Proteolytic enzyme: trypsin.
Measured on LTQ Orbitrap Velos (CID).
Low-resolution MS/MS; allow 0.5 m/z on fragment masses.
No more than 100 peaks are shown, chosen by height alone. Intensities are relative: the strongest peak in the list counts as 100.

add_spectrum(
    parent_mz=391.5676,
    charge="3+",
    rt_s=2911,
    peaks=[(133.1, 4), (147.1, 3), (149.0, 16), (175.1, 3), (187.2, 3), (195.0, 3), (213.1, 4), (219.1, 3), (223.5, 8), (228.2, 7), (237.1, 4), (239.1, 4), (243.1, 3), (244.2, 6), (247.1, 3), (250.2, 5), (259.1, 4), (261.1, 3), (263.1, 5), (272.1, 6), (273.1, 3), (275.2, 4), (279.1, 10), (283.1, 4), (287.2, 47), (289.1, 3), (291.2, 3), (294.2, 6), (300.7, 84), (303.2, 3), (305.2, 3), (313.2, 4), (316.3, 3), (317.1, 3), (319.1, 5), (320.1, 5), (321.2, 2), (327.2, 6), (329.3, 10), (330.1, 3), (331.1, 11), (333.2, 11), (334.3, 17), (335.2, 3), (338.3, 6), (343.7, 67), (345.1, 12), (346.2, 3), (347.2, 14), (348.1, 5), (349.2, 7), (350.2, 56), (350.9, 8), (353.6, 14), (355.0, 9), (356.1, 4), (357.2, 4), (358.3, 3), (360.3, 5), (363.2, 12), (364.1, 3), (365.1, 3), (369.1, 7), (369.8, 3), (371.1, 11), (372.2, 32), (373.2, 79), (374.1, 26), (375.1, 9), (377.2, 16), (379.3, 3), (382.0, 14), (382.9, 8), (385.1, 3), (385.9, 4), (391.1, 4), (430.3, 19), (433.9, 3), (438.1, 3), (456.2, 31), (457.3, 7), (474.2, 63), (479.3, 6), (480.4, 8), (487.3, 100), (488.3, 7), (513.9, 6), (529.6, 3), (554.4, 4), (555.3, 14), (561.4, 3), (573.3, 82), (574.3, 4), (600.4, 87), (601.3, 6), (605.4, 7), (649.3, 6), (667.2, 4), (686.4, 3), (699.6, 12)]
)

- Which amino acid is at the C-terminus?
  Lysine, written K.

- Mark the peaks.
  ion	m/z
y(1) +K	147.1
y(3) +LI	373.2
y(4) +G	430.3
y(5) +G	487.3
y(6) +I	600.4
y(6)^2	300.7
y(7) +V	699.6
y(7)^2	350.2
b(5)	474.2
b(6) +V	573.3
b(6)^2	287.2
b(7) +I	686.4
b(7)^2	343.7
b(8)^2 +G	372.2
b(5)-H2O	456.2
b(6)-H2O	555.3
b(8)-H2O^2	363.2
a(4)	347.2
y(3) isotope	374.1
y(5) isotope	488.3
b(6) isotope	574.3
y(6) isotope	601.3

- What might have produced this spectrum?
  SGETVVIGGLIK, confident